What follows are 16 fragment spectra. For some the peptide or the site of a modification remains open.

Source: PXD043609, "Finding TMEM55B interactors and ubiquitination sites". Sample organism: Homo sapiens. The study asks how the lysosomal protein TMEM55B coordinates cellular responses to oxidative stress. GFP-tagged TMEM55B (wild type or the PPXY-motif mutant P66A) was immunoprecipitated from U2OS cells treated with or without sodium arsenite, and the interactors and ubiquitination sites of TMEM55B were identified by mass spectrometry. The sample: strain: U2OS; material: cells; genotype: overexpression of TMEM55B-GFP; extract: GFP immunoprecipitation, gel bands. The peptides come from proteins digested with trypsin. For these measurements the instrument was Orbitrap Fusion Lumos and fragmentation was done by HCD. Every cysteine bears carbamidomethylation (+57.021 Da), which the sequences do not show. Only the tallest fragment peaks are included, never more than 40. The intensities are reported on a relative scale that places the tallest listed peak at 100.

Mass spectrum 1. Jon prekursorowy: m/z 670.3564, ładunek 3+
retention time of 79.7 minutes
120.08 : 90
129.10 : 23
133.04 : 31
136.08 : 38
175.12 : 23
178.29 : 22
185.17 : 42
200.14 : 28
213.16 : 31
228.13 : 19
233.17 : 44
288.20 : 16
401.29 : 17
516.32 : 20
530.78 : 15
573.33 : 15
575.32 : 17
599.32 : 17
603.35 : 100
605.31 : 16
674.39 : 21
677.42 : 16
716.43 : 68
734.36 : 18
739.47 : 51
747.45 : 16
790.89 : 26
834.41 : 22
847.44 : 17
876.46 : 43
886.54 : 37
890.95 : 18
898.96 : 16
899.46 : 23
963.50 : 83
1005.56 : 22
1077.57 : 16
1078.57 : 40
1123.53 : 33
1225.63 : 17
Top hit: VIVKDALFCSCLSDILR
ID confidence: 0.99
Monoisotopic mass: 2008.0486 Da; Measured neutral mass: 2008.047 Da; Order taken from the database: V1-I2, V3-L7
Labelled peaks: 175.12 = y1; 288.20 = y2; 401.29 = y3; 516.32 = y4; 603.35 = y5; 716.43 = y6; 876.46 = y7; 963.50 = y8; 1123.53 = y9; 898.96 = y15²⁺; 213.16 = b2; 739.47 = b7; 886.54 = b8; 185.17 = a2; 120.08 = immonium F; 133.04 = immonium C(cam); 899.46 = y15²⁺ iso1

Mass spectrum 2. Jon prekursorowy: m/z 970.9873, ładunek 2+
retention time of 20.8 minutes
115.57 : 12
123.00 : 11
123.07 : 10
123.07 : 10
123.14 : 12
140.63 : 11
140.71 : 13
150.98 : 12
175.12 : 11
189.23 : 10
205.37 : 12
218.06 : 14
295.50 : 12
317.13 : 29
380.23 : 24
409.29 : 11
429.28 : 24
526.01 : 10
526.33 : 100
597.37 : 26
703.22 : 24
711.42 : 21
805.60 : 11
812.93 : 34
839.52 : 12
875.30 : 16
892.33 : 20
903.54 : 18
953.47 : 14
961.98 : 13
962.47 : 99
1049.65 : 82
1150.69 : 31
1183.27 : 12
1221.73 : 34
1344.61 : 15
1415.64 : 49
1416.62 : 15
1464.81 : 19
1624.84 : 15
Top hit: CGVCNEATPIKNAPPGKK
ID confidence: 0.99
Monoisotopic mass: 1939.9608 Da; Measured neutral mass: 1939.960 Da; Order taken from the database: C1-G2, N5-E6, P9-I10, P15-K18
Labelled peaks: 429.28 = y4; 526.33 = y5; 597.37 = y6; 711.42 = y7; 839.52 = y8; 1049.65 = y10; 1150.69 = y11; 1221.73 = y12; 1464.81 = y14; 1624.84 = y15; 812.93 = y15²⁺; 218.06 = b2; 317.13 = b3; 892.33 = b8; 1344.61 = b12; 1415.64 = b13; 703.22 = b6-NH3; 875.30 = b8-NH3; 961.98 = precursor-H2O²⁺; 962.47 = precursor-NH3²⁺; 380.23 = internal-PPGK

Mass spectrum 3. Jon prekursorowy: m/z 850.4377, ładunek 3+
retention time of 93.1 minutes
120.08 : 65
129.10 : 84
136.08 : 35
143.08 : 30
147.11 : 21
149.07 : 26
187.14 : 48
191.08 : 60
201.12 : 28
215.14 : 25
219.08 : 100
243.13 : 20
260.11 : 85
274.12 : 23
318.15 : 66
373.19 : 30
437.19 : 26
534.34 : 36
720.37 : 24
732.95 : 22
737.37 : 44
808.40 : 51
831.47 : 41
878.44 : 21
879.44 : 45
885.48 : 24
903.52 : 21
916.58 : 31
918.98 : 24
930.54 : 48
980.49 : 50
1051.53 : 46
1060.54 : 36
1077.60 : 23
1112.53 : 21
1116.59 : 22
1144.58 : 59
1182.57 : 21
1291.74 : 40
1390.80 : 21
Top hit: SMVLDAYSEYVNNFSTAVAVLKK
ID confidence: 0.90
Monoisotopic mass: 2548.2883 Da; Measured neutral mass: 2548.291 Da; Order taken from the database: S1-M2, L4-Y7, S8-Y10, N12-F14, S15-K22
Labelled peaks: 147.11 = y1; 916.58 = y9; 1291.74 = y12; 1390.80 = y13; 885.48 = y16²⁺; 219.08 = b2; 318.15 = b3; 129.10 = y1-H2O; 1051.53 = y19-NH3²⁺; 191.08 = a2; 120.08 = immonium F; 136.08 = immonium Y

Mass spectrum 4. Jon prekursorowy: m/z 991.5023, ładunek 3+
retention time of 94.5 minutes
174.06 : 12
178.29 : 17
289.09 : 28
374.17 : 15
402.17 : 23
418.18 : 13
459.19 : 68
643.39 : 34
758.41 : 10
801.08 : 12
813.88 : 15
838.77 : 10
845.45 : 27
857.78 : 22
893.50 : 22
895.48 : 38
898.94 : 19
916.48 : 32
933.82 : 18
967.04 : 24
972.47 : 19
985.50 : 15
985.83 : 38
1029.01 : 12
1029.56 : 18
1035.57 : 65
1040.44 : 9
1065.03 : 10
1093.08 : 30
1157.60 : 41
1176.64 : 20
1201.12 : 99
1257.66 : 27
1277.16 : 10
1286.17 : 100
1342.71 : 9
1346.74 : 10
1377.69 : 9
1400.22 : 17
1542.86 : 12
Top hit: [+42.0106]-MDLGLSEDHFSRPVGLFLASDVQQLR
ID confidence: 0.99
Monoisotopic mass: 2971.4862 Da; Measured neutral mass: 2971.485 Da; Order taken from the database: S11-R12, P13-V14, G15-L16, V22-R26
Labelled peaks: 643.39 = y5; 758.41 = y6; 845.45 = y7; 916.48 = y8; 1029.56 = y9; 1176.64 = y10; 1346.74 = y12; 1542.86 = y14; 893.50 = y16²⁺; 967.04 = y17²⁺; 1035.57 = y18²⁺; 1093.08 = y19²⁺; 1157.60 = y20²⁺; 1201.12 = y21²⁺; 1257.66 = y22²⁺; 1286.17 = y23²⁺; 857.78 = y23³⁺; 1342.71 = y24²⁺; 895.48 = y24³⁺; 1400.22 = y25²⁺; 933.82 = y25³⁺; 174.06 = b1; 289.09 = b2; 402.17 = b3; 459.19 = b4; 1040.44 = b9; 813.88 = b14²⁺; 898.94 = b16²⁺; 972.47 = b17²⁺; 1029.01 = b18²⁺; 1277.16 = y23-H2O²⁺; 374.17 = a3; 985.50 = precursor-H2O³⁺; 985.83 = precursor-NH3³⁺

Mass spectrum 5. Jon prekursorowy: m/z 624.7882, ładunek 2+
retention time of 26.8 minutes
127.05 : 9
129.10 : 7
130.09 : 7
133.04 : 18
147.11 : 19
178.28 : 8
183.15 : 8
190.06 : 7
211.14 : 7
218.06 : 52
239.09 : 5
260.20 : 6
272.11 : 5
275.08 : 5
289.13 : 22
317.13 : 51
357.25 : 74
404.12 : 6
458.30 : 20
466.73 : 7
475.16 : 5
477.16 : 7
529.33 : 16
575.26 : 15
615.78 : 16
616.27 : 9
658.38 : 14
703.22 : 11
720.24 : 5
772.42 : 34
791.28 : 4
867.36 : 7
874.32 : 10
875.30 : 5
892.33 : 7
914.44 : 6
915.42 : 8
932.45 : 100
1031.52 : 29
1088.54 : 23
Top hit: CGVCNEATPIK
ID confidence: 0.99
Monoisotopic mass: 1247.5638 Da; Measured neutral mass: 1247.562 Da; Order taken from the database: none
Labelled peaks: 147.11 = y1; 260.20 = y2; 357.25 = y3; 458.30 = y4; 529.33 = y5; 658.38 = y6; 772.42 = y7; 932.45 = y8; 466.73 = y8²⁺; 1031.52 = y9; 1088.54 = y10; 218.06 = b2; 317.13 = b3; 477.16 = b4; 720.24 = b6; 791.28 = b7; 892.33 = b8; 129.10 = y1-H2O; 130.09 = y1-NH3; 914.44 = y8-H2O; 915.42 = y8-NH3; 703.22 = b6-NH3; 874.32 = b8-H2O; 875.30 = b8-NH3; 133.04 = a1; 190.06 = a2; 289.13 = a3; 615.78 = precursor-H2O²⁺; 616.27 = precursor-NH3²⁺; 183.15 = internal-PI-CO; 211.14 = internal-PI; 275.08 = internal-CN; 404.12 = internal-CNE; 475.16 = internal-CNEA

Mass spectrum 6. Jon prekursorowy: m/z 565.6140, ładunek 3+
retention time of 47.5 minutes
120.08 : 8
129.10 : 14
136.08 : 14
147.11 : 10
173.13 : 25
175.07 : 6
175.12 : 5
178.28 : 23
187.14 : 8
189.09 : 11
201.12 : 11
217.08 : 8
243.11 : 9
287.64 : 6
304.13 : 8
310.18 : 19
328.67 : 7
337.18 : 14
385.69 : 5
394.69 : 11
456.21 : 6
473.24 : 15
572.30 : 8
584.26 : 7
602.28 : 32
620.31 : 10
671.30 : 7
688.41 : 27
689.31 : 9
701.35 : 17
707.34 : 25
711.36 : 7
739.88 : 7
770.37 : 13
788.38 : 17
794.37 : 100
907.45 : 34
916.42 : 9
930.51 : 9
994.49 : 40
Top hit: SEKEQVSISSFYYK
ID confidence: 0.99
Monoisotopic mass: 1693.8199 Da; Measured neutral mass: 1693.820 Da; Order taken from the database: S1-E2, K3-Q5
Labelled peaks: 147.11 = y1; 310.18 = y2; 473.24 = y3; 620.31 = y4; 707.34 = y5; 794.37 = y6; 907.45 = y7; 994.49 = y8; 739.88 = y12²⁺; 217.08 = b2; 602.28 = b5; 701.35 = b6; 788.38 = b7; 394.69 = b7²⁺; 129.10 = y1-H2O; 456.21 = b4-H2O; 584.26 = b5-H2O; 770.37 = b7-H2O; 385.69 = b7-H2O²⁺; 189.09 = a2; 173.13 = internal-SI-CO; 175.07 = internal-SS; 201.12 = internal-SI; 120.08 = immonium F; 136.08 = immonium Y

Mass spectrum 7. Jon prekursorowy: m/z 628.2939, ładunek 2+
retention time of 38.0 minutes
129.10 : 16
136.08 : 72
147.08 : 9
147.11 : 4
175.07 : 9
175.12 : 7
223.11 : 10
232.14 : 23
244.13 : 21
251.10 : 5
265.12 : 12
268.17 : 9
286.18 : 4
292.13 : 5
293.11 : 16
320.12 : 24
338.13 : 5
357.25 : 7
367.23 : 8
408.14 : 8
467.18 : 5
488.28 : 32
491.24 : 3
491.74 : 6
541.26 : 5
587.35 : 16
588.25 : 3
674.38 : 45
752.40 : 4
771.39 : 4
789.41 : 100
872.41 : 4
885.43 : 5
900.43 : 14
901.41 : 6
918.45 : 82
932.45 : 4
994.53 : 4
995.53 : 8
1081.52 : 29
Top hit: STDYMNLHFK
ID confidence: 0.60
Measured neutral mass: 1254.573 Da
Labelled peaks: 147.11 = y1; 789.41 = y6; 467.18 = b4; 129.10 = y1-H2O; 136.08 = immonium Y

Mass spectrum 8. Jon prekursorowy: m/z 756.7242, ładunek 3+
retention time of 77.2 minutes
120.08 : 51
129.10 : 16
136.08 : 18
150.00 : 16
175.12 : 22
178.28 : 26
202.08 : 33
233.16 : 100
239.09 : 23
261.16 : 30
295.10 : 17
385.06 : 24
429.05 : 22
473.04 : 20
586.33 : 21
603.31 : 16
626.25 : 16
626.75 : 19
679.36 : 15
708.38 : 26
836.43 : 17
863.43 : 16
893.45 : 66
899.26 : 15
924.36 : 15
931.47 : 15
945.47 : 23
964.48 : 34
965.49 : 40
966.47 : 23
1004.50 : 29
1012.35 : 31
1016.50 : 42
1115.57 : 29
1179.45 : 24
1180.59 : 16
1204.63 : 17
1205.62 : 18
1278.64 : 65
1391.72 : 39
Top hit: FITSGGSNIIYVASNHFVWR
ID confidence: 0.90
Monoisotopic mass: 2267.1487 Da; Measured neutral mass: 2267.151 Da; Order taken from the database: F1-I2, T3-I9, S14-W19
Labelled peaks: 175.12 = y1; 945.47 = y7; 1016.50 = y8; 1115.57 = y9; 1278.64 = y10; 1391.72 = y11; 1004.50 = y18²⁺; 261.16 = b2; 233.16 = a2; 202.08 = internal-SN; 120.08 = immonium F; 136.08 = immonium Y

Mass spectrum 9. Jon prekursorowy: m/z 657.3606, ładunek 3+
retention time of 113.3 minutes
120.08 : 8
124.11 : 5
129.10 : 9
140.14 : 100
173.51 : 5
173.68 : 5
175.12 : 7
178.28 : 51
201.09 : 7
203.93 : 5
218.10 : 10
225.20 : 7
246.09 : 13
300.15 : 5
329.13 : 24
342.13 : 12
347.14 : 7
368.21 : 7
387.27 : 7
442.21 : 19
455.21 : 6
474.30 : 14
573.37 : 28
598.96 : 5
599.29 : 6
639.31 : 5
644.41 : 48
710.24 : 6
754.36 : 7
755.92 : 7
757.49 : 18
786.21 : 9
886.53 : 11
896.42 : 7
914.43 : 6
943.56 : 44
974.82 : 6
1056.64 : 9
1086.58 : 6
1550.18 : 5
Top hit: NMTIPEDILGEIAVSIVR
ID confidence: 0.99
Monoisotopic mass: 1969.0554 Da; Measured neutral mass: 1969.060 Da; Order taken from the database: N1-M2, P5-I8, I16-V17
Labelled peaks: 175.12 = y1; 387.27 = y3; 474.30 = y4; 573.37 = y5; 644.41 = y6; 757.49 = y7; 886.53 = y8; 943.56 = y9; 1056.64 = y10; 755.92 = y14²⁺; 246.09 = b2; 347.14 = b3; 914.43 = b8; 329.13 = b3-H2O; 442.21 = b4-H2O; 896.42 = b8-H2O; 218.10 = a2; 300.15 = internal-LGE; 342.13 = internal-PED; 455.21 = internal-IPED

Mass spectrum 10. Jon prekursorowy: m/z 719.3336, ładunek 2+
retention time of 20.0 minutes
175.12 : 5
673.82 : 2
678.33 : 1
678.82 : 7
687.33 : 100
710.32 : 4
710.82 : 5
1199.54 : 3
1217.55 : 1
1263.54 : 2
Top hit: ERISDMCKENR
ID confidence: 0.60
Measured neutral mass: 1436.653 Da
Labelled peaks: 175.12 = y1; 1263.54 = b10; 710.32 = precursor-H2O²⁺; 710.82 = precursor-NH3²⁺

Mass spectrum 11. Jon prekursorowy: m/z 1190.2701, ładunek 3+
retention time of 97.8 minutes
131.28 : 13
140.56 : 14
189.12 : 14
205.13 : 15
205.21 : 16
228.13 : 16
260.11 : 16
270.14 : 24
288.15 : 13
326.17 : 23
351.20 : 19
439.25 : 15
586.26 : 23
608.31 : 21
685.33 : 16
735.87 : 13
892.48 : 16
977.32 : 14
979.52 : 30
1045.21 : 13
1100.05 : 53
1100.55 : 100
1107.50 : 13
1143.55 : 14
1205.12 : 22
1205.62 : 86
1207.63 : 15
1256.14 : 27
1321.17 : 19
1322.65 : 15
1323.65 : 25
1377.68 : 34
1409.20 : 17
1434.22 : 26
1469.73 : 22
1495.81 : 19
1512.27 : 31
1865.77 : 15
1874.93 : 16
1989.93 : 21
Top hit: VTSMQGVINETPLPIDLYQFDDISGKVEQFGK
ID confidence: 0.90
Monoisotopic mass: 3567.7807 Da; Measured neutral mass: 3567.788 Da; Order taken from the database: V1-S3, M4-T11, P12-L13, P14-Q19, D22-I23, G25-V27, E28-Q29, F30-K32
Labelled peaks: 351.20 = y3; 608.31 = y5; 892.48 = y8; 979.52 = y9; 1207.63 = y11; 1322.65 = y12; 1469.73 = y13; 1100.05 = y19²⁺; 1205.12 = y21²⁺; 288.15 = b3; 270.14 = b3-H2O; 586.26 = b6-H2O; 685.33 = b7-H2O; 1143.55 = b11-NH3; 326.17 = internal-PID; 439.25 = internal-LPID; 1100.55 = y19²⁺ iso1

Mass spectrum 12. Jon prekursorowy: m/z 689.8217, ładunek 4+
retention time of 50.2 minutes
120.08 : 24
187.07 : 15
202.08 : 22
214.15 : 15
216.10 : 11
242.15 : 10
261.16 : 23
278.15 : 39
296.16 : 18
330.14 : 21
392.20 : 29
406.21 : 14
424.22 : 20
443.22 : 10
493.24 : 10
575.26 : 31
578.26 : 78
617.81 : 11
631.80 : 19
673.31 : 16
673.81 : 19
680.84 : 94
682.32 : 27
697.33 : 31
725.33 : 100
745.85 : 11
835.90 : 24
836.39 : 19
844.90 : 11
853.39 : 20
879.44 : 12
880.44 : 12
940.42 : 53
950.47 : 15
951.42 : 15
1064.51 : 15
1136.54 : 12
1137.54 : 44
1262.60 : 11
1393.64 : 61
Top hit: SNQLFNGHGGHIMPPTQSQFGEMGGK
ID confidence: 0.99
Monoisotopic mass: 2755.2595 Da; Measured neutral mass: 2755.258 Da; Order taken from the database: S1-N2, F5-H11, P15-T16, G21-E22, G24-K26
Labelled peaks: 261.16 = y3; 392.20 = y4; 578.26 = y6; 725.33 = y7; 853.39 = y8; 940.42 = y9; 682.32 = y13²⁺; 202.08 = b2; 330.14 = b3; 443.22 = b4; 575.26 = b11²⁺; 1262.60 = b12; 631.80 = b12²⁺; 1393.64 = b13; 697.33 = b13²⁺; 745.85 = b14²⁺; 844.90 = b16²⁺; 673.31 = y13-H2O²⁺; 673.81 = y13-NH3²⁺; 835.90 = b16-H2O²⁺; 836.39 = b16-NH3²⁺; 187.07 = internal-GE; 214.15 = internal-QL-CO; 216.10 = internal-QS; 242.15 = internal-QL; 278.15 = internal-PPT-H2O; 296.16 = internal-PPT; 424.22 = internal-PPTQ; 120.08 = immonium F

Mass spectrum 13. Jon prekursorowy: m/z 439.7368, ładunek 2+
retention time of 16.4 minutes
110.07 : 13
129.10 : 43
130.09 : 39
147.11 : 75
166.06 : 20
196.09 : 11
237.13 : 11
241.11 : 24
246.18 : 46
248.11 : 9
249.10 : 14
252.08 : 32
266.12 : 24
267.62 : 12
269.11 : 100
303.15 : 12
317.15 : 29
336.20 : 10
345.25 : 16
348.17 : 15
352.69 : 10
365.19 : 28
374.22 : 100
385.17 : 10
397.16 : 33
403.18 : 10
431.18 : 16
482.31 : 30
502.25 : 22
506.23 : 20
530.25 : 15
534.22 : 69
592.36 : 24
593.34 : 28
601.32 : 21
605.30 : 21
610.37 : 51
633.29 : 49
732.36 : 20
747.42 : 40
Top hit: MHQHVVK
ID confidence: 0.99
Monoisotopic mass: 877.4592 Da; Measured neutral mass: 877.459 Da; Order taken from the database: none
Labelled peaks: 147.11 = y1; 246.18 = y2; 345.25 = y3; 482.31 = y4; 610.37 = y5; 747.42 = y6; 374.22 = y6²⁺; 269.11 = b2; 397.16 = b3; 534.22 = b4; 267.62 = b4²⁺; 633.29 = b5; 317.15 = b5²⁺; 732.36 = b6; 129.10 = y1-H2O; 130.09 = y1-NH3; 593.34 = y5-NH3; 241.11 = a2; 506.23 = a4; 605.30 = a5; 237.13 = internal-HV; 266.12 = internal-HQ; 336.20 = internal-HVV; 365.19 = internal-QHV; 403.18 = internal-HQH; 502.25 = internal-HQHV; 110.07 = immonium H

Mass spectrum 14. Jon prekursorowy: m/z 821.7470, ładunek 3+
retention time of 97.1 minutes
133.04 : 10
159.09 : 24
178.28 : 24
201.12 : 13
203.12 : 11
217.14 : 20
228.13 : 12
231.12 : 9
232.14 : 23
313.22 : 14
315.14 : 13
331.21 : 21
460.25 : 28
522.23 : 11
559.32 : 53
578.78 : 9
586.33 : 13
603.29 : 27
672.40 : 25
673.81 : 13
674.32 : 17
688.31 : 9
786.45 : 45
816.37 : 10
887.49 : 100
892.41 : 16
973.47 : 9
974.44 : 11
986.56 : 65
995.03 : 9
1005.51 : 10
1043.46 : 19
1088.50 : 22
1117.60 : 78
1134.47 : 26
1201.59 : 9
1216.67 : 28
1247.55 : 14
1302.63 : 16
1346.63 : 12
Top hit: MIWQEQSACIVMVTNLVEVGR
ID confidence: 0.99
Monoisotopic mass: 2462.2120 Da; Measured neutral mass: 2462.219 Da; Order taken from the database: M1-E5, S7-A8, G20-R21
Labelled peaks: 232.14 = y2; 331.21 = y3; 460.25 = y4; 559.32 = y5; 672.40 = y6; 786.45 = y7; 887.49 = y8; 986.56 = y9; 1117.60 = y10; 1216.67 = y11; 688.31 = b5; 816.37 = b6; 974.44 = b8; 1134.47 = b9; 1247.55 = b10; 1346.63 = b11; 217.14 = a2; 201.12 = internal-VT; 203.12 = internal-VM-CO; 228.13 = internal-NL; 231.12 = internal-VM; 315.14 = internal-WQ; 133.04 = immonium C(cam); 159.09 = immonium W

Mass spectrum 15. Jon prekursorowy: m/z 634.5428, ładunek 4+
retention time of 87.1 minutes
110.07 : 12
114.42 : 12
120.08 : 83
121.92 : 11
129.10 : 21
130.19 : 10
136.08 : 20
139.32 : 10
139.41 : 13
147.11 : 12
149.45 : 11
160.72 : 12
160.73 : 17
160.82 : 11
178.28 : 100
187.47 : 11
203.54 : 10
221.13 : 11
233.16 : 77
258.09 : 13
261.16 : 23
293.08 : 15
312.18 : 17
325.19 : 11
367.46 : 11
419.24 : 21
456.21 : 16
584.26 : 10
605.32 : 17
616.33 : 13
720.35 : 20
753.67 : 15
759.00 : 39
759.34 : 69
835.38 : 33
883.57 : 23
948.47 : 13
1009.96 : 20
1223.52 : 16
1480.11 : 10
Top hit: FLPCMHIYHLDCIDDWLMR
ID confidence: 0.90
Monoisotopic mass: 2534.1367 Da; Measured neutral mass: 2534.142 Da; Order taken from the database: F1-L2, P3-L10, D11-C12, L17-R19
Labelled peaks: 419.24 = y3; 605.32 = y4; 720.35 = y5; 835.38 = y6; 948.47 = y7; 1223.52 = y9; 759.00 = y17³⁺; 261.16 = b2; 233.16 = a2; 258.09 = internal-PC; 110.07 = immonium H; 120.08 = immonium F; 136.08 = immonium Y; 759.34 = y17³⁺ iso1

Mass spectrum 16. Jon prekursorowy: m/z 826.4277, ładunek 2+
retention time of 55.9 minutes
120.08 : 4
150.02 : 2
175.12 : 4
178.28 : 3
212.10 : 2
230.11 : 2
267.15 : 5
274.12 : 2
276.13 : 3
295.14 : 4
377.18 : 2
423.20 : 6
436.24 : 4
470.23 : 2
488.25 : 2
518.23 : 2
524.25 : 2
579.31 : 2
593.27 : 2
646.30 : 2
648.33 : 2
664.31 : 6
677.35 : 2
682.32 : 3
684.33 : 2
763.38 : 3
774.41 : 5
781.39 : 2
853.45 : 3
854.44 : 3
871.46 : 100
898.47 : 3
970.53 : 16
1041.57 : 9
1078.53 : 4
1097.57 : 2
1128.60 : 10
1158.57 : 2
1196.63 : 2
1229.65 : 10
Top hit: FFQTSAVPPGTSLSGR
ID confidence: 0.99
Monoisotopic mass: 1650.8366 Da; Measured neutral mass: 1650.841 Da; Order taken from the database: G10-G15
Labelled peaks: 175.12 = y1; 677.35 = y7; 774.41 = y8; 871.46 = y9; 436.24 = y9²⁺; 970.53 = y10; 1041.57 = y11; 1128.60 = y12; 1229.65 = y13; 295.14 = b2; 423.20 = b3; 524.25 = b4; 682.32 = b6; 781.39 = b7; 853.45 = y9-H2O; 854.44 = y9-NH3; 593.27 = b5-H2O; 664.31 = b6-H2O; 763.38 = b7-H2O; 267.15 = a2; 212.10 = internal-QT-H2O; 230.11 = internal-QT; 276.13 = internal-FQ; 377.18 = internal-FQT; 120.08 = immonium F